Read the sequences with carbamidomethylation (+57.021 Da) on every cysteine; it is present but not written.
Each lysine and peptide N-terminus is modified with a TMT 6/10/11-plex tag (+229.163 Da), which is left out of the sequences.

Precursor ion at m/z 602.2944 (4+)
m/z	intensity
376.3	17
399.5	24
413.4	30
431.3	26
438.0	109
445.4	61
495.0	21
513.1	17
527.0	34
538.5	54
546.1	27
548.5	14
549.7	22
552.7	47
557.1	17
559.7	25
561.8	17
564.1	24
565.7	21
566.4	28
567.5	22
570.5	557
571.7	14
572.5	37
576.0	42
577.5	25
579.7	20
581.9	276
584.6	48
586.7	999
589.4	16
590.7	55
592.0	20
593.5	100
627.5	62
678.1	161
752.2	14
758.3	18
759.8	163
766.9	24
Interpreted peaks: 438.0 = y5^2, 627.5 = y8^2, 678.1 = y9^2, 759.8 = y10^2, 766.9 = b11^2
ID: M(+15.99)M(+15.99)NGGHYTYSENRVEK, probability 0.98
Modified residues: oxidation on M1 and oxidation on M2
Formula: C96[13C]8H162N26[15N]2O33S2
Monoisotopic mass: 2405.1510 Da
Share of listed intensity explained: 16%
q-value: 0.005
From protein: Parkinson disease protein 7 (PARK7, Q99497)
Stretches of unproven order: M1-H6, Y9-E11, N12-K16

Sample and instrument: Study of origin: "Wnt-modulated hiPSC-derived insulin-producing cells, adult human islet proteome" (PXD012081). This sample is of Homo sapiens origin. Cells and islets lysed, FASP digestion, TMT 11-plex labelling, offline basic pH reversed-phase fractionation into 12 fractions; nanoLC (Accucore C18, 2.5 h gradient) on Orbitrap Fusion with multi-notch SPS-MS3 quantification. Recorded for this sample: run type: fraction series; material: hiPSC-derived pancreatic endocrine cells and adult pancreatic islets (mixed in TMT pool); extract: basic pH reversed-phase peptide fraction. The protein sample was treated with trypsin for digestion. The mass spectrometer used was Orbitrap Fusion, with CID as the fragmentation method. Expect fragment mass errors of up to 0.5 m/z.